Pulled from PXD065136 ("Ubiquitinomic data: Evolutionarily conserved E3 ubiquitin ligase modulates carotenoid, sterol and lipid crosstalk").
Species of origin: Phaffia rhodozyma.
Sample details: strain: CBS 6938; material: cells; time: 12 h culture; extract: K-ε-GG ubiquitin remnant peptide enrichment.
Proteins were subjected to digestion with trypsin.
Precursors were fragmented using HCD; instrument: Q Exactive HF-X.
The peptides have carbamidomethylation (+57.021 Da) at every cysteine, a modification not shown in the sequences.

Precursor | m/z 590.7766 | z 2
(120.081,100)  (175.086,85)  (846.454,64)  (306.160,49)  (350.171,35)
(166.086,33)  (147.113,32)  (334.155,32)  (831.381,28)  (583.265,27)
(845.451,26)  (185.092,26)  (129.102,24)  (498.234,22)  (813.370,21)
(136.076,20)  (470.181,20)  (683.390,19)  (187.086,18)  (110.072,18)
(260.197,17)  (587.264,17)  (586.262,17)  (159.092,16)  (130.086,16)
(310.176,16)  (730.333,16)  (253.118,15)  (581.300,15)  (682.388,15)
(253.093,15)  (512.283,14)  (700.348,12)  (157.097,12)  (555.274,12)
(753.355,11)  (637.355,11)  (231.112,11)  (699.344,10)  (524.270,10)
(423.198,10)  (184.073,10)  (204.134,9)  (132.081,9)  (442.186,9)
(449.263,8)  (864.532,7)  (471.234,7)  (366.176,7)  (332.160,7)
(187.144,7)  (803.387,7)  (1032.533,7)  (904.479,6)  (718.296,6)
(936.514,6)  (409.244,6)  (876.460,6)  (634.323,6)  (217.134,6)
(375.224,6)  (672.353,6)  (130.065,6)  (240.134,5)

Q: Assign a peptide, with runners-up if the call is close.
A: GGSMHIFTPSF, 0.99

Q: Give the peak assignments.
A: 120.081 = imm. F; 350.171 = y3; 166.086 = y1; 831.381 = b8; 583.265 = b6; 813.370 = b8-H2O; 470.181 = b5; 110.072 = imm. H; 730.333 = b7; 253.118 = y2; 555.274 = a6; 184.073 = b3-H2O; 442.186 = a5; 332.160 = y3-H2O; 803.387 = a8

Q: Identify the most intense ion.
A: The peak at m/z 120.081 is imm. F: the immonium ion of phenylalanine.

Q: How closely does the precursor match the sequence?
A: Compared with the calculated m/z (590.7764), the error amounts to +0.3 ppm.